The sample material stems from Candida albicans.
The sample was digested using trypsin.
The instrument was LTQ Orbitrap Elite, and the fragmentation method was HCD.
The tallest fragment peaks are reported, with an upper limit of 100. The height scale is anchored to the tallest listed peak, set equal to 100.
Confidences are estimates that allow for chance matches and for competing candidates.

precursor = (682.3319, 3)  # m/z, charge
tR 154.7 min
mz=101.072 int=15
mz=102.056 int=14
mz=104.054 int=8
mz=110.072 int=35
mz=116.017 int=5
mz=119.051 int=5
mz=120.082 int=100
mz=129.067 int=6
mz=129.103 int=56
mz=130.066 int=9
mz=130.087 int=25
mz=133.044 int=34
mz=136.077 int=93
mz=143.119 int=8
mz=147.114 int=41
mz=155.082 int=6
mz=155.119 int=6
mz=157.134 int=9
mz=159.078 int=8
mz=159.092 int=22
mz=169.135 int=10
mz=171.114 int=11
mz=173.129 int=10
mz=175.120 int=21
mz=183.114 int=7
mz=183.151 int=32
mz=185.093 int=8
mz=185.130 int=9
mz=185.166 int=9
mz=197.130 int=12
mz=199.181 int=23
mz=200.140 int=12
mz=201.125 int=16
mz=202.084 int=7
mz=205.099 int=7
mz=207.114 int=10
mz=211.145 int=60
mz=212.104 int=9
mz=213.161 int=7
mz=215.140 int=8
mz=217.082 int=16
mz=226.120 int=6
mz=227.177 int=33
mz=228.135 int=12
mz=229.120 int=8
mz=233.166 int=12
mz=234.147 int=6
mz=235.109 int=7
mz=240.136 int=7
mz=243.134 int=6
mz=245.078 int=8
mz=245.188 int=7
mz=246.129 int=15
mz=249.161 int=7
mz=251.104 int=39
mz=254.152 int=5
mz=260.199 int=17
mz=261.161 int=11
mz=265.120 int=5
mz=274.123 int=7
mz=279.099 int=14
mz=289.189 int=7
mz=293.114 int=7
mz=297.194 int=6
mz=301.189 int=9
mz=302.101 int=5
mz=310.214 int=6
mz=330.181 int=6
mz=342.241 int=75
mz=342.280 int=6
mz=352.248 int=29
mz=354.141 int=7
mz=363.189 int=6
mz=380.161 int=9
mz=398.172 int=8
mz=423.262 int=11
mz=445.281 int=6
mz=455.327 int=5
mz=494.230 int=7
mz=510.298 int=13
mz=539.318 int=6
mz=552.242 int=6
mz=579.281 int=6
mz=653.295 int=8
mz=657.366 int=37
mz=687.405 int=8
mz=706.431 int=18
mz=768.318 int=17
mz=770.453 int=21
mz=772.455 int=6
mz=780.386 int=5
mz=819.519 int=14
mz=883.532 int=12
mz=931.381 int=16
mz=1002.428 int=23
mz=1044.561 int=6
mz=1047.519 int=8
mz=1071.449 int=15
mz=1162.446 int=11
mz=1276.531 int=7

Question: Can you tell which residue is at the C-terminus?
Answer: K, lysine.

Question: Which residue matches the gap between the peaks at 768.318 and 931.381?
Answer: For a gap of 163.063, the match is tyrosine (Y), with residue mass 163.063.

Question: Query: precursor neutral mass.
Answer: Subtract 1.00728 from the m/z and multiply the result by 3: 2043.974 Da.

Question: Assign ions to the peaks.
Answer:
120.082: immonium F
136.077: immonium Y
129.103: y1-H2O
147.114: y1
657.366: y5
110.072: immonium H
133.044: immonium C(cam)
130.087: y1-NH3
1002.428: b9
770.453: y6
768.318: b7
260.199: y2
931.381: b8
217.082: a2
102.056: immonium E
510.298: y4
883.532: y7
1162.446: b10
423.262: y3
380.161: internal-FSY-H2O
245.078: b2
653.295: b6
398.172: internal-FSY
354.141: internal-HTD
552.242: b5
302.101: b3

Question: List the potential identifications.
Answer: DEGIHTDYAC[+57.0215]LLFSYLK
Reliability: near certain

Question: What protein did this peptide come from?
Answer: Rnr22p (RNR22, A0A1D8PI17), residues 267 to 283.

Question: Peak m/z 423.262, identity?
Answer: That peak, m/z 423.262, is y3: the last 3 residues (YLK), charge 1+.

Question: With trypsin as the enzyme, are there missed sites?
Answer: No site was missed.